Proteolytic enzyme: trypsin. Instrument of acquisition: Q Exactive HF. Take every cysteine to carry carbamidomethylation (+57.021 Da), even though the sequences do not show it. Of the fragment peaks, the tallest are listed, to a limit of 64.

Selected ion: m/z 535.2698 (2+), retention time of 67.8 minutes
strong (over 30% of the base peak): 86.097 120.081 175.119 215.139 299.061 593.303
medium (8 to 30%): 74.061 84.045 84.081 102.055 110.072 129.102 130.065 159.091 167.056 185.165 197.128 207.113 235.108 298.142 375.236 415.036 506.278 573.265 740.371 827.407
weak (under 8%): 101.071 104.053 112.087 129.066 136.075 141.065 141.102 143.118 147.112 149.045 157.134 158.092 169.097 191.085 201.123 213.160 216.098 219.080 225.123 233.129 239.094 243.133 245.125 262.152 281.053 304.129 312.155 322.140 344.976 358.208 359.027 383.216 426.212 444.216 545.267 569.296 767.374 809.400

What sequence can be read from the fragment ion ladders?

Converting the precursor at m/z 535.2698 (2+) to neutral mass gives 1068.525 Da.

Reading the y ions from the C-terminus, with water plus a proton (19.018) as the start:
y1 175.119: +156.101 = R
y2 262.152: +87.033 = S
y3 375.236: +113.084 = L/I
y4 506.278: +131.042 = M
y5 593.303: +87.025 = S
y6 740.371: +147.068 = F
y7 827.407: +87.036 = S
From the final y ion to the whole peptide (MH+): 242.13 = a mass that would fit E + L/I, or K + N

Reading, N- to C-terminus: {242.13}SFSMLSR (unresolved stretches are given as masses). Each L may be isoleucine.

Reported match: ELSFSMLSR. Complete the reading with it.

- EL: calculated 242.127, observed 242.13
Whole peptide: calculated 1068.527 Da, measured 1068.525.

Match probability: 99%
Ions assigned: 86.097 (L/I immonium), 120.081 (F immonium), 215.139 (a2), 175.119 (y1), 593.303 (y5), 827.407 (y7), 84.045 (E-H2O immonium), 102.055 (a1), 207.113 (internal-SF-CO), 506.278 (y4), 375.236 (y3), 740.371 (y6), 235.108 (internal-SF), 158.092 (y1-NH3), 262.152 (y2), 243.133 (b2), 304.129 (internal-SFS-H2O), 225.123 (b2-H2O), 358.208 (y3-NH3), 191.085 (internal-SM-CO), 312.155 (b3-H2O), 809.400 (y7-H2O), 112.087 (R-NH3 immonium), 322.140 (internal-SFS), 201.123 (internal-LS), 219.080 (internal-SM), 245.125 (y2-NH3), 104.053 (M immonium)